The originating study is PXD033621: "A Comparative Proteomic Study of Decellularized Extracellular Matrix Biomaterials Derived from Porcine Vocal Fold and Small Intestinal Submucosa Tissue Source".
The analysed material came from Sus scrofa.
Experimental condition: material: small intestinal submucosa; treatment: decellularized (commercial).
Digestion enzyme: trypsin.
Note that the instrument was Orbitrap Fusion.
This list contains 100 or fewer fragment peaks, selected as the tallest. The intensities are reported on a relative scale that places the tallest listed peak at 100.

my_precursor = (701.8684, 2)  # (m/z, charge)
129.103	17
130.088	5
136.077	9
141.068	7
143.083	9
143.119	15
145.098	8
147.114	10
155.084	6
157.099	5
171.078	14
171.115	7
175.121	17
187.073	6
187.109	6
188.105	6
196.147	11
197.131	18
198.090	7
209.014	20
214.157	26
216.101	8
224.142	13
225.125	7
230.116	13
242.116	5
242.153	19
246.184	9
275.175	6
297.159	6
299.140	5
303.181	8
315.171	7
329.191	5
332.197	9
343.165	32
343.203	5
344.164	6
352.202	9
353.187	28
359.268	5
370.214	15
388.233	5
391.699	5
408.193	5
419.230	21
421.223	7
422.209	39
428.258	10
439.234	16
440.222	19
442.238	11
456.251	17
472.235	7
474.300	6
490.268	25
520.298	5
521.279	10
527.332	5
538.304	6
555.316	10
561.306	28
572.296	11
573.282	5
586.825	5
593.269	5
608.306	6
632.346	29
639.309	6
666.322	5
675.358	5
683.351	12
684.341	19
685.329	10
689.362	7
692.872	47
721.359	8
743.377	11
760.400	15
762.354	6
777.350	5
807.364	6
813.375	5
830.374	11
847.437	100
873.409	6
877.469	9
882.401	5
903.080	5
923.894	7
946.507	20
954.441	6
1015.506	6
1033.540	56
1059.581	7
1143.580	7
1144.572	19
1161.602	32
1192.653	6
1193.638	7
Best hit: QLQSVSQAAASGGAK, 99%
Calculated monoisotopic mass: 1401.7212 Da; Precursor mass error: +0.7 ppm; Bond coverage: 12 of 14; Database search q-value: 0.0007; Measured neutral mass: 1401.722 Da
Fragment assignments:
y1-H2O	129.10
y1-NH3	130.09
int. AA	143.08
y1	147.11
int. SV	187.11
int. QS-CO	188.11
int. QS-H2O	198.09
a2	214.16
int. QS	216.10
b2-H2O	224.14
b2-NH3	225.13
int. AAS	230.12
b2	242.15
y3	275.18
y4-NH3	315.17
y4	332.20
b3-H2O	352.20
b3-NH3	353.19
b3	370.21
y5	419.23
int. LQSV	428.26
b4-H2O	439.23
b4-NH3	440.22
y6	490.27
b5-H2O	538.30
y7	561.31
y13-H2O²⁺	572.30
y8	632.35
parent-H2O²⁺	692.87
y9-NH3	743.38
y9	760.40
y10	847.44
y11	946.51
y12	1033.54
y13-H2O	1143.58
y13-NH3	1144.57
y13	1161.60